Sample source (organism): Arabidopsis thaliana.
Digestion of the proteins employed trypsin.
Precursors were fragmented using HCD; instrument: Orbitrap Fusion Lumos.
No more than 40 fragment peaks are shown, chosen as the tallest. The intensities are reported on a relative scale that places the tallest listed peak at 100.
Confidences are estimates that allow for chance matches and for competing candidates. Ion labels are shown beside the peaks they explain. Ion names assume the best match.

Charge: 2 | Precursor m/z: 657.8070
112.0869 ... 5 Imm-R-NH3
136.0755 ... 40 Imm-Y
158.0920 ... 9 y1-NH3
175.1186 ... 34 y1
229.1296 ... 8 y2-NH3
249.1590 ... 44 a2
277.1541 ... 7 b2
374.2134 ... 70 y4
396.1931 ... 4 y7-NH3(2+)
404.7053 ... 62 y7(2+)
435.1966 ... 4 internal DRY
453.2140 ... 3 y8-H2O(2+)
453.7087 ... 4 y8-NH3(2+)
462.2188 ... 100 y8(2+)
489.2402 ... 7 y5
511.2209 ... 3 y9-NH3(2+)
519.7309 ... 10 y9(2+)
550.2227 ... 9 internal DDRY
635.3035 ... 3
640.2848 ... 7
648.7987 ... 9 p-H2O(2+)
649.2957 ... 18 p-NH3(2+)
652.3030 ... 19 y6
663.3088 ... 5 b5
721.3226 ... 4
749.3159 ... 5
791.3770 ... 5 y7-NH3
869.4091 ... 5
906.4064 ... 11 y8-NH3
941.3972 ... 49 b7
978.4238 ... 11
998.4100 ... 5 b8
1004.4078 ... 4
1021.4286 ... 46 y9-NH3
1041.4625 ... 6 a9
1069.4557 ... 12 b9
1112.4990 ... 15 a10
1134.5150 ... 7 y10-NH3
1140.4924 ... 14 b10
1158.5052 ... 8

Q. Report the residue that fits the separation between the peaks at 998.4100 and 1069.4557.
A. For a gap of 71.0457, the match is alanine (A), with residue mass 71.0371.

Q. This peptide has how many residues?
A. 11 residues long.

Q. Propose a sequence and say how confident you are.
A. YIDDRYDGAAR
Confidence in the match: 0.99
Alternative assignments: none in contention

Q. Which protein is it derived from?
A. Glycine-rich RNA-binding protein RZ1C (RZ1C, Q8RWN5), residues 184 to 194; it is shared, with other genes numbering 2.

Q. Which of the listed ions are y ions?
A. y1, y4, y5, y6, y7, y8 and y9.

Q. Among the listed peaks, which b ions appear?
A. b2, b5, b7, b8, b9 and b10.